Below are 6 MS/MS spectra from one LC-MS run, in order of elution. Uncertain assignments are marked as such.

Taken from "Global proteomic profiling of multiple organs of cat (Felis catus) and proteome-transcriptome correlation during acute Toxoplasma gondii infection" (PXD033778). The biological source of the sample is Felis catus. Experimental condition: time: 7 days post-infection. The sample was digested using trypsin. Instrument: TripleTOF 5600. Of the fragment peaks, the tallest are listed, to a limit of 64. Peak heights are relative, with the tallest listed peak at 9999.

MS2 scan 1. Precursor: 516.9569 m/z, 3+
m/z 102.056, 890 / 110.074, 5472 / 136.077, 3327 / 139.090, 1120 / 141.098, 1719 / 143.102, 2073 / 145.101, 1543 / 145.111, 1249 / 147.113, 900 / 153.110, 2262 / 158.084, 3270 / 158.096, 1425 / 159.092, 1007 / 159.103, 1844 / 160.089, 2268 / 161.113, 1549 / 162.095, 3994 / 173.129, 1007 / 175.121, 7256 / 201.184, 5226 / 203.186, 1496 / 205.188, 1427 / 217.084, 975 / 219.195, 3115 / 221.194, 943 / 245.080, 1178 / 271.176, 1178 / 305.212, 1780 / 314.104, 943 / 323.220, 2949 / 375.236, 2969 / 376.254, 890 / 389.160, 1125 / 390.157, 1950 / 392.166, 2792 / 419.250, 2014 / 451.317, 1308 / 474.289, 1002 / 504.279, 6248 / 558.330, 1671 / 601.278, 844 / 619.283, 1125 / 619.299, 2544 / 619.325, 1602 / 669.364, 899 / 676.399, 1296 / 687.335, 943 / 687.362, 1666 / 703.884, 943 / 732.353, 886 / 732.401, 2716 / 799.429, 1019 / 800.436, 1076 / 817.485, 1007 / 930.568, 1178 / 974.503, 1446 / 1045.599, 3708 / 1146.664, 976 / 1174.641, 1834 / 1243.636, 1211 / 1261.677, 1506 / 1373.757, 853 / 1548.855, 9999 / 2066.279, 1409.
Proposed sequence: [+304.2054]-NREILDESLR (99%)
Modified residues: an iTRAQ 8-plex tag on the N-terminus | Elemental formula: C58[13C]7H113N20[15N]O22 | Theoretical neutral mass: 1547.8574 Da | Mass error: -5.5 ppm
Fragment matches: [(102.06, "immonium E"), (158.10, "y1-NH3"), (175.12, "y1"), (271.18, "y2-NH3"), (305.21, "intact tag"), (375.24, "y3"), (419.25, "b1"), (504.28, "y4"), (558.33, "b2-NH3"), (619.30, "y5"), (676.40, "a3"), (687.36, "b3-NH3"), (732.40, "y6"), (817.49, "b4"), (930.57, "b5"), (974.50, "y8"), (1045.60, "b6"), (1174.64, "b7"), (1261.68, "b8")]

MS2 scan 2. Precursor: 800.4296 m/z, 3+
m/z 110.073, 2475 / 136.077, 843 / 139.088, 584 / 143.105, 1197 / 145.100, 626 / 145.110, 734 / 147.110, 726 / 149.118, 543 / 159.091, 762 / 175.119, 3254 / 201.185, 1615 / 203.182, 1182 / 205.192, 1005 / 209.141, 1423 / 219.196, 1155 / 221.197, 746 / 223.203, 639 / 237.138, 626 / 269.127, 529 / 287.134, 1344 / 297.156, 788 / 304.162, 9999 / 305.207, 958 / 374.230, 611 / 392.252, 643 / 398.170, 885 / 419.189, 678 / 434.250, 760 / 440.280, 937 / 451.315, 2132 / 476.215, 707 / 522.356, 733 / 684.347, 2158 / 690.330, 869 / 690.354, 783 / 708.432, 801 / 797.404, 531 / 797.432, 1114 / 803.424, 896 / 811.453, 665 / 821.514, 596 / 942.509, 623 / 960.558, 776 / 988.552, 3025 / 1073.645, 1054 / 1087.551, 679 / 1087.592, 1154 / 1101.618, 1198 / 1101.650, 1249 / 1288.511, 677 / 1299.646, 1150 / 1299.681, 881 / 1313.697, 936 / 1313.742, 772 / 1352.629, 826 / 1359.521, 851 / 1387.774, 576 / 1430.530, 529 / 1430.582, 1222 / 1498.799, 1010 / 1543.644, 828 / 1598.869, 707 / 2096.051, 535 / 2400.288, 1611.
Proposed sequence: [+304.2054]-EITYMHSEGILAGELK[+304.2054] (65%) / [+304.2054]-GPPHTLFEDSLPRC[+57.0215]LSLR (5%)
Another sequence also explains some of the peaks.
Fragment matches under the best match: [(110.07, "immonium H"), (136.08, "immonium Y"), (434.25, "b1"), (451.32, "y1"), (811.45, "b4"), (821.51, "y5"), (942.51, "b5"), (1352.63, "b9")]

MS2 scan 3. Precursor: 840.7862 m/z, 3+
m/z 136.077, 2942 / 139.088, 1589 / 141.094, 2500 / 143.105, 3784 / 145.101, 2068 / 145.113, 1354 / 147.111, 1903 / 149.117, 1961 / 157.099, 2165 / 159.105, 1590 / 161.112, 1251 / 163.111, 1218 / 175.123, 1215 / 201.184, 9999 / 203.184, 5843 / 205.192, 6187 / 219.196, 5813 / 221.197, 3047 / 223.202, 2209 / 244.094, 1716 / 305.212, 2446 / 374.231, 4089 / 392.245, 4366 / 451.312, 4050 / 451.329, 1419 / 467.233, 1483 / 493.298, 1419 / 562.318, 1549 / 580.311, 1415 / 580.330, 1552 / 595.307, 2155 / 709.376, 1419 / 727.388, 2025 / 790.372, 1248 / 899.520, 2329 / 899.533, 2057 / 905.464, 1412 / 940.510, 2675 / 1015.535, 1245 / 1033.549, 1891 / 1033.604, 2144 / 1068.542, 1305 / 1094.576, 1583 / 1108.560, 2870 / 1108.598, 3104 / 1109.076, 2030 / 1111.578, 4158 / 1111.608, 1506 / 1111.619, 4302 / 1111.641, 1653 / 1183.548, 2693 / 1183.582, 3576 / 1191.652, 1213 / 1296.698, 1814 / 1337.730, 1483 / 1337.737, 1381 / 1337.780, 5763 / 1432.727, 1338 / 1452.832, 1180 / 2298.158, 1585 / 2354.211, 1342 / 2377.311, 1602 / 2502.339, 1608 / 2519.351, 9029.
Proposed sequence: [+304.2054]-STSFNVQDLLPDREYK[+304.2054] (99%)
Modified residues: an iTRAQ 8-plex tag on the N-terminus and an iTRAQ 8-plex tag on K16 | Elemental formula: C98[13C]14H178N28[15N]2O35 | Theoretical neutral mass: 2519.3481 Da | Mass error: -4.5 ppm
Fragment matches: [(136.08, "immonium Y"), (305.21, "intact tag"), (392.25, "b1"), (451.31, "y1"), (493.30, "b2"), (562.32, "b3-H2O"), (580.33, "b3"), (709.38, "b4-H2O"), (727.39, "b4"), (899.52, "y4"), (940.51, "b6"), (1068.54, "b7"), (1094.58, "y6-NH3"), (1111.61, "y6"), (1183.58, "b8"), (1296.70, "b9"), (1337.78, "y8")]

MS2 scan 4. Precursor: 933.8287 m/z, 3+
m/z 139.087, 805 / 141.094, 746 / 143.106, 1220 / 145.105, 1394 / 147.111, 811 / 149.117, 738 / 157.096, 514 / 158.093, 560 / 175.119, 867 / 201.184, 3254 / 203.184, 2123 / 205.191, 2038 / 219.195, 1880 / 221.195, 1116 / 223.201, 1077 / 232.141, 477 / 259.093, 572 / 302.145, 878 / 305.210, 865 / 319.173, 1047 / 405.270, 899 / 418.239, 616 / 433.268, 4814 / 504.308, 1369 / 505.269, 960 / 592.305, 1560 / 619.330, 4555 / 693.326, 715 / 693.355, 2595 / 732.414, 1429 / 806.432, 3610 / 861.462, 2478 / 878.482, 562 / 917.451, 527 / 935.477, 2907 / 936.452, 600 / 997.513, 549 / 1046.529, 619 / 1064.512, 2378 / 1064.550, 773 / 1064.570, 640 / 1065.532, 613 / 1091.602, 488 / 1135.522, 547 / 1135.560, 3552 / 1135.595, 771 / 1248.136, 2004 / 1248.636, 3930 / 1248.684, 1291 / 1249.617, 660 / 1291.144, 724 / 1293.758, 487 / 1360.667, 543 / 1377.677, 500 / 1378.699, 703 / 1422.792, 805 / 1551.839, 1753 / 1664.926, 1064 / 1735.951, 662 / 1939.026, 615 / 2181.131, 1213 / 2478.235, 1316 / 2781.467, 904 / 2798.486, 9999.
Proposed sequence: [+304.2054]-QADLEK[+304.2054]EELAEELTSSVSGR (99%)
Modified residues: an iTRAQ 8-plex tag on the N-terminus and an iTRAQ 8-plex tag on K6 | Elemental formula: C104[13C]14H199N31[15N]2O44 | Theoretical neutral mass: 2798.4759 Da | Mass error: -4.2 ppm
Fragment matches: [(158.09, "y1-NH3"), (175.12, "y1"), (232.14, "y2"), (259.09, "int. EE"), (302.15, "y3-NH3"), (305.21, "intact tag"), (319.17, "y3"), (405.27, "a1"), (418.24, "y4"), (433.27, "b1"), (504.31, "b2"), (505.27, "y5"), (592.31, "y6"), (619.33, "b3"), (693.36, "y7"), (732.41, "b4"), (806.43, "y8"), (861.46, "b5"), (917.45, "y9-H2O"), (935.48, "y9"), (997.51, "b12(2+)"), (1046.53, "y10-H2O"), (1064.51, "y10"), (1135.56, "y11"), (1248.64, "y12"), (1293.76, "b6"), (1360.67, "y13-NH3"), (1377.68, "y13"), (1422.79, "b7"), (1551.84, "b8"), (1664.93, "b9"), (1735.95, "b10"), (1939.03, "y15"), (2181.13, "y17")]

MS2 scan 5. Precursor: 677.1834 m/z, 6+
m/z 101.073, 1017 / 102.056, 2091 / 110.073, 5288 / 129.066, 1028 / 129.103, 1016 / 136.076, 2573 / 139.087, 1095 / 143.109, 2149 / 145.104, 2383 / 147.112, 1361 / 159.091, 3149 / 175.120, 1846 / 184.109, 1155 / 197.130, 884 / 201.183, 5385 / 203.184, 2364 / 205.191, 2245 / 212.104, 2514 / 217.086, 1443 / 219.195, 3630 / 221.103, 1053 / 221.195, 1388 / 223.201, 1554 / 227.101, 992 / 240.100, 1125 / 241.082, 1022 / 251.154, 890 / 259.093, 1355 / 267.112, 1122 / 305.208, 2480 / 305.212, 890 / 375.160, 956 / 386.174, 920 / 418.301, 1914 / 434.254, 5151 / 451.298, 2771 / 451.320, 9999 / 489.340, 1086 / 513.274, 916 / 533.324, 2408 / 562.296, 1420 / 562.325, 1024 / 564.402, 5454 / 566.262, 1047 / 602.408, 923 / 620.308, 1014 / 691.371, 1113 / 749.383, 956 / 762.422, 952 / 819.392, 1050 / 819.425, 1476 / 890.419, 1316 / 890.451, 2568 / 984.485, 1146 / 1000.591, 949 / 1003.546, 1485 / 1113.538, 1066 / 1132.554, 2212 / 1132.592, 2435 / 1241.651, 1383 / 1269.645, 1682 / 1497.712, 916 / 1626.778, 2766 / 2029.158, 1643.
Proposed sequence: [+304.2054]-EQQEAIEHIDEVQNEIDRLNEQASEEILK[+304.2054] (90%)
Modified residues: an iTRAQ 8-plex tag on the N-terminus and an iTRAQ 8-plex tag on K29 | Elemental formula: C158[13C]14H281N47[15N]2O63 | Theoretical neutral mass: 4057.0701 Da | Mass error: -3.3 ppm
Fragment matches: [(101.07, "immonium Q"), (102.06, "immonium E"), (110.07, "immonium H"), (305.21, "intact tag"), (434.25, "b1"), (451.32, "y1"), (562.30, "y26(6+)"), (564.40, "y2"), (749.38, "b10(2+)"), (819.43, "b4"), (890.45, "b5"), (984.49, "b14(2+)"), (1003.55, "b6"), (1132.59, "b7"), (1241.65, "a8"), (1269.65, "b8"), (1626.78, "b11")]

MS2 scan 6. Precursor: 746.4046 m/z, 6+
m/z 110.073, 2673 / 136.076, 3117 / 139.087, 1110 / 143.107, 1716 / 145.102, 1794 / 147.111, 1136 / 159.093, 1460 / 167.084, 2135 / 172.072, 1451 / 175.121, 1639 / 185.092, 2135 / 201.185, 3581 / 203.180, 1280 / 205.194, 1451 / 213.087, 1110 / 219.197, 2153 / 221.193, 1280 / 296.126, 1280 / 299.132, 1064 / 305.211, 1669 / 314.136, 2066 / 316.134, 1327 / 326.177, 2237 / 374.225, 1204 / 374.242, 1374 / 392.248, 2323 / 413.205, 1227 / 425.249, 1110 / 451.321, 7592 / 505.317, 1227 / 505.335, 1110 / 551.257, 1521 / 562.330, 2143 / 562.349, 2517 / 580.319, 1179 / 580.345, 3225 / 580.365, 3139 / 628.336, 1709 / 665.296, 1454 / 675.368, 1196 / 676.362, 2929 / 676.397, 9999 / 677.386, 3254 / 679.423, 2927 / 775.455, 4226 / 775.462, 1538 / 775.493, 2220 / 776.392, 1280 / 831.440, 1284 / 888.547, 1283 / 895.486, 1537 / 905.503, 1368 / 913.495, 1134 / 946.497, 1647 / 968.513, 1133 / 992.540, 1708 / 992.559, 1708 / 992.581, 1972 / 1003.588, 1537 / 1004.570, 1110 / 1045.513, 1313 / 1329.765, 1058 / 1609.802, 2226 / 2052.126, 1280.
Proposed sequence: [+304.2054]-SLGNVIDPLDVIHGVSLQGLHDQLLNSNLDPSEVEK[+304.2054] (90%)
Modified residues: an iTRAQ 8-plex tag on the N-terminus and an iTRAQ 8-plex tag on K36 | Elemental formula: C182[13C]14H322N52[15N]2O64 | Theoretical neutral mass: 4472.4012 Da | Mass error: -3.9 ppm
Fragment matches: [(110.07, "immonium H"), (296.13, "int. PSE-H2O"), (314.14, "int. PSE"), (392.25, "b1"), (413.21, "int. LDPS"), (451.32, "y1"), (505.34, "b2"), (562.35, "b3"), (580.37, "y2"), (676.40, "b4"), (679.42, "y3"), (775.46, "b5"), (888.55, "b6"), (992.56, "y6"), (1003.59, "b7")]